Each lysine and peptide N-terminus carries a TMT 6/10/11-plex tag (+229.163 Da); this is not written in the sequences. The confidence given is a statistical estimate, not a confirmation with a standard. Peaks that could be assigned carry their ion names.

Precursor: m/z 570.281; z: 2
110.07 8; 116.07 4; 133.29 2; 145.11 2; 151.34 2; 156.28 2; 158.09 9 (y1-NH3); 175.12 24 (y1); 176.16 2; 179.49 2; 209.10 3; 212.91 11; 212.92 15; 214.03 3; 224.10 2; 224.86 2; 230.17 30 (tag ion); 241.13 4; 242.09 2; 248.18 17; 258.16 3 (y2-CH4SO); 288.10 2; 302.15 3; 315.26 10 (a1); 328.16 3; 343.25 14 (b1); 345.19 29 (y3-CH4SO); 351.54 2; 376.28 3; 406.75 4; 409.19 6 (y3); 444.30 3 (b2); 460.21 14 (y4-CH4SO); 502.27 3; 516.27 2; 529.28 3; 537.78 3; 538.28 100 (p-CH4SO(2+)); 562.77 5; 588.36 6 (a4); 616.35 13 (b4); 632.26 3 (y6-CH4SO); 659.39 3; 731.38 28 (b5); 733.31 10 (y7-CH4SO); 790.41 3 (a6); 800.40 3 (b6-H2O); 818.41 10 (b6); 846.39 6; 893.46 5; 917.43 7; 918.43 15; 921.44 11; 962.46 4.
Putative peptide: ITGDDSM[Oxidation]R [99%]
Modified residues: oxidation on M7
Formula: C42[13C]4H79N12[15N]O18S
Protein match: Filamin C (FLNC, A0A3Q2HZB0)
Residues: 2111-2118
Precursor neutral mass: 1138.547 Da
Order not shown by the fragments: G3-D4

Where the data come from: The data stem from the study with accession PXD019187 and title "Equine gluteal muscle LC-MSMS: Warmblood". The analysed material came from Equus caballus. Conditions of this sample: strain: Warmblood; material: gluteus medius muscle; mixed groups: myofibrillar myopathy and control horses in one TMT10 set; extract: RIPA buffer protein extract, tryptic peptides. Enzyme: trypsin. Instrument for these spectra: Q Exactive HF.